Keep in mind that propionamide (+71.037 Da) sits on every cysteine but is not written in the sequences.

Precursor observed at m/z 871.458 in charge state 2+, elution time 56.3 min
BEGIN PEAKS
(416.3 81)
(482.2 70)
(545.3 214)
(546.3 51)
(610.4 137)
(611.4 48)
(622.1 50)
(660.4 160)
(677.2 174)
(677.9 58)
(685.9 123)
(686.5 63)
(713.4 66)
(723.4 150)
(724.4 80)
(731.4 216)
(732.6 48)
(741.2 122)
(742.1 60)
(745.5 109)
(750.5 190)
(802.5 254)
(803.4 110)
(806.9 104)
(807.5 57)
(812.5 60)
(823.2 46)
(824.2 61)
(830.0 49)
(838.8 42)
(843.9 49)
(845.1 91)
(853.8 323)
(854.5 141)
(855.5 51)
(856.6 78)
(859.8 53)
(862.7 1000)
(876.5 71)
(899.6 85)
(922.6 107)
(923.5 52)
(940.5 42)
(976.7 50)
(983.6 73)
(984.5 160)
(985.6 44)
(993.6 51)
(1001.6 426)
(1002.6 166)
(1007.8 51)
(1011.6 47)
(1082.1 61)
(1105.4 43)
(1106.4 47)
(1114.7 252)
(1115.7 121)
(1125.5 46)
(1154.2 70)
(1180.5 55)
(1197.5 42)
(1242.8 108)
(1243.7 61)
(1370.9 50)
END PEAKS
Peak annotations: 416.3 is y(3), 545.3 is y(4), 660.4 is y(5), 731.4 is y(6), 802.5 is y(7), 1001.6 is y(9), 1114.7 is y(10), 1242.8 is y(11), 1370.9 is y(12), 685.9 is y(12) 2+, 750.5 is y(13) 2+, 806.9 is y(14) 2+, 940.5 is b(8), 1011.6 is b(9), 1197.5 is b(11), 984.5 is y(9)-NH3, 482.2 is b(4)-H2O, 610.4 is b(5)-H2O, 723.4 is b(6)-H2O, 993.6 is b(9)-H2O, 1180.5 is b(11)-NH3, 862.7 is p-H2O 2+, 546.3 is y(4) iso1, 732.6 is y(6) iso1, 803.4 is y(7) iso1, 985.6 is y(9)-NH3 iso1, 1002.6 is y(9) iso1, 1115.7 is y(10) iso1, 1243.7 is y(11) iso1
Best hit: ELEQQIQAAADELRK (high)
Modified residues: none | Chemical formula: C73H124N22O27 | Calculated monoisotopic mass: 1740.9006 Da

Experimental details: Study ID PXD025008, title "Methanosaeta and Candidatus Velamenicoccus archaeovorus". Sample conditions: run type: fraction series; organism: Methanosaeta and Candidatus Velamenicoccus archaeovorus (enrichment culture); material: cells; medium: methanogenic medium with limonene as carbon source; extract: 10 000 S pellet (10kS cells); fraction: gel slice 04. Cleavage enzyme: trypsin. Instrument: LTQ Orbitrap Velos; fragmentation: CID. MS2 resolution: low (0.5 m/z tolerance).